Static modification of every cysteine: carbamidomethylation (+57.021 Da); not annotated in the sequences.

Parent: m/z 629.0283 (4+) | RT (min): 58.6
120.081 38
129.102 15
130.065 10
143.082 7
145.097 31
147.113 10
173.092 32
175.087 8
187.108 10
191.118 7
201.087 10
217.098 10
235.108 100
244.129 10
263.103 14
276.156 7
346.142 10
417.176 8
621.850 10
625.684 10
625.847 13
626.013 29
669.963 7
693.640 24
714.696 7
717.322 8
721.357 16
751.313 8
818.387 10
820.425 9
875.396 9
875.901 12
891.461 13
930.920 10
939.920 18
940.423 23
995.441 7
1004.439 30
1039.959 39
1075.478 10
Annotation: 120.081: imm F, 129.102: y1-H2O, 143.082: internal AA, 145.097: internal TA-CO, 147.113: y1, 173.092: internal TA, 201.087: internal AE, 235.108: a2, 244.129: internal TAA, 263.103: b2, 276.156: y2, 346.142: b3-H2O, 417.176: b4-H2O, 669.963: y15+++, 693.640: y16+++, 717.322: y17+++, 751.313: y5, 875.396: y13++, 875.901: y13++ iso1, 930.920: y14-H2O++, 939.920: y14++, 940.423: y14++ iso1, 995.441: y15-H2O++, 1004.439: y15++, 1039.959: y16++, 1075.478: y17++
Peptide candidates:
1) DFTAAEEDQVRKENEWCEEK (0.90)
PTMs: only the fixed ones
Molecular formula: C105H157N29O41S
Calculated monoisotopic mass: 2512.0812 Da
Error: +1.1 ppm
Explained intensity: 75%
Protein: S-phase kinase-associated protein 1 (LOC113508299, A0A7E5X1J7)
Residues: 143-162
Species: Trichoplusia ni
Order taken from the database: D1-F2, D8-E15, W16-E18

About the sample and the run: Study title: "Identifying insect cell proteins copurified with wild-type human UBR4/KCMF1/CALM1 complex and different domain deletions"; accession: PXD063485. This sample is of Trichoplusia ni origin. Sample details: strain: High Five cells; material: purified recombinant human UBR4/KCMF1/CALM1 complex with copurified insect proteins; extract: HisTrap affinity and size-exclusion purification. enzyme=Asp-N. Precursors were fragmented using HCD; instrument: Orbitrap Exploris 480.